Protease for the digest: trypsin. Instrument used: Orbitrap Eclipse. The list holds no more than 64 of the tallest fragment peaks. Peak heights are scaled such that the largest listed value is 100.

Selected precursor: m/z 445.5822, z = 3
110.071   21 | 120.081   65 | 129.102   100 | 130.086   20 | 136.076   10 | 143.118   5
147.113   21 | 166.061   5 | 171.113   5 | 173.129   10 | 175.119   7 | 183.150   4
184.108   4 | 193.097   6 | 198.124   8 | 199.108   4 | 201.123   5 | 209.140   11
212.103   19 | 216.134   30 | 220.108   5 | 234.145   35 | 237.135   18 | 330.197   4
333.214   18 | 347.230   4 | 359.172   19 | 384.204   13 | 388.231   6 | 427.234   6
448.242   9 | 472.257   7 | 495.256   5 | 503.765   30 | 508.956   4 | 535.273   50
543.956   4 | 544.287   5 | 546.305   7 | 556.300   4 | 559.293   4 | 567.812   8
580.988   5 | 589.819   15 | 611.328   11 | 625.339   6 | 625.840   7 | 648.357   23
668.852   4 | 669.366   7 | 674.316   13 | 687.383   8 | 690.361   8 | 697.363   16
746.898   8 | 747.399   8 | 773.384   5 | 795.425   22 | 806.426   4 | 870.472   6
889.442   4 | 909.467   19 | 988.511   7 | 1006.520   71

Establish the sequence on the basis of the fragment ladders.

A neutral mass of 1333.725 Da follows from the precursor at m/z 445.5822 with charge 3+.

The y series goes from the C-terminus, and its starting value is water plus a proton (19.018):
y1 147.113: +128.095 = K
y2 234.145: +87.032 = S
y3 333.214: +99.069 = V
y4 448.242: +115.028 = D
y5 535.273: +87.031 = S
y6 648.357: +113.084 = L/I
y7 795.425: +147.068 = F
y8 909.467: +114.042 = N
y9 1006.520: +97.053 = P
The whole peptide (MH+) lies 328.21 above the last y ion, matching a gap (residues unknown)

Reading from the N-terminal end, the b series starts at a proton (1.007):
b2 201.123: +200.116 = possibly L/I + S, or T + V (order not shown)
b 687.383: +486.260 = a gap (residues unknown)

Between the cleavages of b 201.123 and y 1006.520, by the precursor mass: 128.10 = K

Combined: [200.116]KPNFLSDVSK. These steps give only the mass of each gap. Read L as L or I.

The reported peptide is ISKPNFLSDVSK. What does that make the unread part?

IS accounts for the 200.116 gap (calc. 200.116).
Total: 1333.724 Da calculated, 1333.725 Da from the precursor.

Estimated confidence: very high, 99%
Peak annotations:
120.081 imm F
129.102 y1-H2O
130.086 y1-NH3
147.113 y1
173.129 a2
184.108 PN-CO internal
201.123 b2
212.103 PN internal
216.134 y2-H2O
234.145 y2
333.214 y3
359.172 PNF internal
427.234 SKPN internal
448.242 y4
472.257 PNFL internal
495.256 y9-NH3 2+
503.765 y9 2+
535.273 y5
559.293 y10-NH3 2+
567.812 y10 2+
611.328 y11 2+
648.357 y6
669.366 b6-H2O
674.316 PNFLSD internal
687.383 b6
795.425 y7
870.472 b8-NH3
909.467 y8
988.511 y9-H2O
1006.520 y9